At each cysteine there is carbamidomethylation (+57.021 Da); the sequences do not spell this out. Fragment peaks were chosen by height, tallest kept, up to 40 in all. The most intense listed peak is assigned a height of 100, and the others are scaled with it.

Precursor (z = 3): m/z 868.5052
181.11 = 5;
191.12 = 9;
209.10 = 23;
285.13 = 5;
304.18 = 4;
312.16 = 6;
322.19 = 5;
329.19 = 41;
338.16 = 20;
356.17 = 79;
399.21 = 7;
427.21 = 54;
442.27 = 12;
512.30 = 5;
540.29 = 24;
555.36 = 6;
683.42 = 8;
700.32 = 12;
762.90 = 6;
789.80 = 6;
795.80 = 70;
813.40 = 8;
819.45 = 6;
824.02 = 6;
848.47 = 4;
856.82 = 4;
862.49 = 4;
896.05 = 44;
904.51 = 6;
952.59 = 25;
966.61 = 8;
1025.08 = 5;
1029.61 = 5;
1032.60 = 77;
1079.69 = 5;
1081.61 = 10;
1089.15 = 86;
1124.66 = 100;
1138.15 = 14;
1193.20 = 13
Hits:
* AFHALCLGSGGLRLALGLLQLLPGR	0.99
Monoisotopic mass: 2602.4894 Da | Share of listed intensity explained: 97% | Bond coverage: 14 of 24 | Measured neutral mass: 2602.494 Da | Order taken from the database: A1-F2, G8-S9, G10-A15, G17-L18, P23-R25
Fragment assignments:
329.19,y3 +PGR
442.27,y4 +L
555.36,y5 +L
683.42,y6 +Q
966.61,y9 +GLL
1079.69,y10 +L
824.02,y16^2+
896.05,y18^2+ +GS
952.59,y19^2+ +L
1032.60,y20^2+ +C
1089.15,y21^2+ +L
1124.66,y22^2+ +A
1193.20,y23^2+ +H
795.80,y23^3+
356.17,b3 +AFH
427.21,b4 +A
540.29,b5 +L
700.32,b6 +C
813.40,b7 +L
762.90,b15^2+
819.45,b16^2+ +L
904.51,b18^2+ +GL
1081.61,b21^2+ +LQL
1138.15,b22^2+ +L
312.16,y3-NH3
338.16,b3-H2O
191.12,a2
399.21,a4
512.30,a5
862.49,parent-H2O^3+
181.11,int(HA-CO)
209.10,int(HA)
285.13,int(FH)
322.19,int(HAL)

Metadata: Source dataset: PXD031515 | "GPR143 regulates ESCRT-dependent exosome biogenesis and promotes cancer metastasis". The specimen is from Homo sapiens. Spectra from Q Exactive.